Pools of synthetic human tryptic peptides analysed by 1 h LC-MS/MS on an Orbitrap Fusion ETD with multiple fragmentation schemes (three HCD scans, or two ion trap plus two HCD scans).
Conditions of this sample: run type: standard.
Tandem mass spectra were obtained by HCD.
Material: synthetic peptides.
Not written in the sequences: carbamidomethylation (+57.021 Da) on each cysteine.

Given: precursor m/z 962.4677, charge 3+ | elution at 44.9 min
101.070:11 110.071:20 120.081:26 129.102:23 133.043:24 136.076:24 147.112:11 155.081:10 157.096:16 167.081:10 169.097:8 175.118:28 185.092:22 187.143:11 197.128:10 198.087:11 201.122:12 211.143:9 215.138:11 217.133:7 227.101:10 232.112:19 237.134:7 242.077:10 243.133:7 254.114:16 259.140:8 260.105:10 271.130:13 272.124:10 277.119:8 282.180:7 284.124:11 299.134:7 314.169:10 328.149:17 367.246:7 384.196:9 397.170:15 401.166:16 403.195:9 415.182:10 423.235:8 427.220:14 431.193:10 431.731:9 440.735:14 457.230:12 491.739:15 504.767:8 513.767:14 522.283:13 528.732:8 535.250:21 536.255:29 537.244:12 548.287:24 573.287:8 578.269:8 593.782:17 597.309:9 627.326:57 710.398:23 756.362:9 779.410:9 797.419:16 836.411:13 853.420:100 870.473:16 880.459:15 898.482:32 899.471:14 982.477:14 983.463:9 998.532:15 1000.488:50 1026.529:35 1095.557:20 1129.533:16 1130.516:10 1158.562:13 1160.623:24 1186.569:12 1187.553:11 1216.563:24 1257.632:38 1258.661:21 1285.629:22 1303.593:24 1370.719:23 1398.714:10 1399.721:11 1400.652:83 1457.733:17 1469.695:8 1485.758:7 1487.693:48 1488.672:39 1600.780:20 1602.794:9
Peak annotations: y7 (853.42), y12 (1400.65), y5 (627.33), y8 (1000.49), y13 (1487.69), a12 (1257.63), b10 (1026.53), b9 (898.48), y1 (175.12), imm. F (120.08), imm. C(cam) (133.04), y10 (1216.56), y11 (1303.59), b7 (710.40), a13 (1370.72), int SP (185.09), b12 (1285.63), y14 (1600.78), int CV-CO (232.11), b11++ (593.78), int SPS-H2O (254.11), int SP-CO (157.10), b8 (797.42), a9 (870.47), int PSSE (401.17), y9 (1129.53), a10 (998.53), y8-H2O++ (491.74), b9-H2O (880.46), y8-H2O (982.48), b10++ (513.77), b9-H2O++ (440.74), y7++ (427.22), b22++ (1158.56), int IS (201.12), b11 (1186.57), b13 M+1 (1399.72), int PEG (284.12), imm. Q (101.07), b13 (1398.71), int PE (227.10), int SPS (272.12), y5++ (314.17), int CV (260.11), int FPEG (431.19), int SP-H2O (167.08), int PRATGN (597.31), b8-H2O (779.41), y8-NH3 (983.46), b2 (211.14), y6 (756.36), y13-H2O (1469.70), b10-H2O++ (504.77), y3 (423.24), int EF (277.12), y2-NH3 (259.14), b14 (1485.76), b3 (367.25)
Call: LPRATGNSTQCVISPSSEFPEGFFTR
Certainty: confident, 99%
Modified residues: only the fixed ones; Molecular formula: C126H193N35O41S; Monoisotopic mass: 2884.3814 Da; Explained intensity: 66%; Cleavages seen: 20 of 25; Measured neutral mass: 2884.381 Da; Residues the ladder does not order: L1-P2, A4-N7, F24-T25